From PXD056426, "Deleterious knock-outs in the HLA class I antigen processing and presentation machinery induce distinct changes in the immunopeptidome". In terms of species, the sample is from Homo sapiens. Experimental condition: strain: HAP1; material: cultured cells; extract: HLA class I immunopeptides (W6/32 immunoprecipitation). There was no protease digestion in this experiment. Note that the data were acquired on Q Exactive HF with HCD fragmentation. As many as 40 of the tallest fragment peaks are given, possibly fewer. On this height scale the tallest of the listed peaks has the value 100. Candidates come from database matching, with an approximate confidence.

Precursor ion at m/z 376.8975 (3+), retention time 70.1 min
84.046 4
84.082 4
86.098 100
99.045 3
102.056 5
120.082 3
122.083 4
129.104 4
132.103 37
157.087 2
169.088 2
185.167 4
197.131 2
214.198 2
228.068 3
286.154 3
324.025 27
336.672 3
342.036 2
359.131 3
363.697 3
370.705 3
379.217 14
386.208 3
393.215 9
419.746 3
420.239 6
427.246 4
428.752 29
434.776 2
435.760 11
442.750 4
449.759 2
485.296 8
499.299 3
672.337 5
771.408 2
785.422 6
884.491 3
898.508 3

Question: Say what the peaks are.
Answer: y1 at 132.103 | b2 at 286.154 | b5 at 672.337 | b5++ at 336.672 | b6 at 785.422 | b6++ at 393.215 | b7 at 884.491 | b7++ at 442.750 | immonium E-H2O at 84.046 | immonium K-NH3 at 84.082 | immonium L/I at 86.098 | immonium E at 102.056

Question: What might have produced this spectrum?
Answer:
1. REKEELVLL	firm

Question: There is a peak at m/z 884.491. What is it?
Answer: For m/z 884.491, the assignment is b7: the first 7 residues (REKEELV), charge 1+.

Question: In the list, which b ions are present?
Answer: b2, b5, b6 and b7.

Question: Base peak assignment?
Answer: Assignment for m/z 86.098: immonium L/I, i.e. the immonium ion of leucine or isoleucine.